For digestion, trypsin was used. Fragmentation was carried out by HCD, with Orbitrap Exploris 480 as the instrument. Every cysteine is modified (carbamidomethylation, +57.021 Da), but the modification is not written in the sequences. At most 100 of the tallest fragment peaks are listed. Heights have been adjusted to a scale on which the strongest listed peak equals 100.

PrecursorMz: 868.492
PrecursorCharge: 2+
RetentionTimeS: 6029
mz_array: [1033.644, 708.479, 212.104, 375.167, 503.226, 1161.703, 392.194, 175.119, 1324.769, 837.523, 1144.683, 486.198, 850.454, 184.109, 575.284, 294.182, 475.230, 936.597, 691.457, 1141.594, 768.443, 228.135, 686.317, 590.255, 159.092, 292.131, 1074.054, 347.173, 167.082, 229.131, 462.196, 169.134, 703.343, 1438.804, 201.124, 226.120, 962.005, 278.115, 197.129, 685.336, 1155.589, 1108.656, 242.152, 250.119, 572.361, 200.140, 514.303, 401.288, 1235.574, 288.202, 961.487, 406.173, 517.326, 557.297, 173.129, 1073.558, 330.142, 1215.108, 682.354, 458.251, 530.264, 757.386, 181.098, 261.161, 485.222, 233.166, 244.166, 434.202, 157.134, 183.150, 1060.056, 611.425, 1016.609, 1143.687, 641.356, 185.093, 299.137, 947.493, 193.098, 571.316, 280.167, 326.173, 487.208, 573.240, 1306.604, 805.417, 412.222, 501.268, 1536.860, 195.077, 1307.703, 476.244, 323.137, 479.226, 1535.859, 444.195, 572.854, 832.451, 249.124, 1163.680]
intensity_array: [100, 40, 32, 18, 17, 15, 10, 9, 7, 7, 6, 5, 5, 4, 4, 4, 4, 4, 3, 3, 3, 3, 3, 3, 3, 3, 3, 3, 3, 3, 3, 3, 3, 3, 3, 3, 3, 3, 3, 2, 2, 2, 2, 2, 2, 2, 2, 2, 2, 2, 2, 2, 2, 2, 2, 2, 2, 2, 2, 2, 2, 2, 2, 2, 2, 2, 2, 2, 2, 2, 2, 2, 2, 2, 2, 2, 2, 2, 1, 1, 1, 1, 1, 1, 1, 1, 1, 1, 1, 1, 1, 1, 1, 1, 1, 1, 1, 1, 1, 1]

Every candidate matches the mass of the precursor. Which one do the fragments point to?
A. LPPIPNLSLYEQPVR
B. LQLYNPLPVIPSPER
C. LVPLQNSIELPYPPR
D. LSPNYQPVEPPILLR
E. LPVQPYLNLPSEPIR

Answer: D
How many b and y ions match? 2 for A, 2 for B, 1 for C, 18 for D and 3 for E.

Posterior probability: 0.99
Peaks accounted for: 167.082 -> int. SP-H2O | 169.134 -> int. PV-CO | 173.129 -> a(2) | 175.119 -> y(1) | 184.109 -> int. PN-CO | 185.093 -> int. SP | 197.129 -> int. PV | 201.124 -> b(2) | 212.104 -> int. PN | 226.120 -> int. QP | 250.119 -> int. NY-CO | 278.115 -> int. NY | 280.167 -> b(3)-H2O | 288.202 -> y(2) | 292.131 -> int. YQ | 299.137 -> int. SPN | 326.173 -> int. PVE | 375.167 -> int. PNY | 401.288 -> y(3) | 406.173 -> int. NYQ | 412.222 -> b(4) | 462.196 -> int. SPNY | 503.226 -> int. PNYQ | 517.326 -> y(9) 2+ | 575.284 -> b(5) | 611.425 -> y(5) | 685.336 -> b(6)-H2O | 686.317 -> b(6)-NH3 | 691.457 -> y(6)-NH3 | 703.343 -> b(6) | 708.479 -> y(6) | 768.443 -> y(13) 2+ | 837.523 -> y(7) | 936.597 -> y(8) | 1016.609 -> y(9)-NH3 | 1033.644 -> y(9) | 1143.687 -> y(10)-H2O | 1144.683 -> y(10)-NH3 | 1161.703 -> y(10) | 1324.769 -> y(11) | 1438.804 -> y(12) | 1535.859 -> y(13) | 1536.860 -> y(13) 13C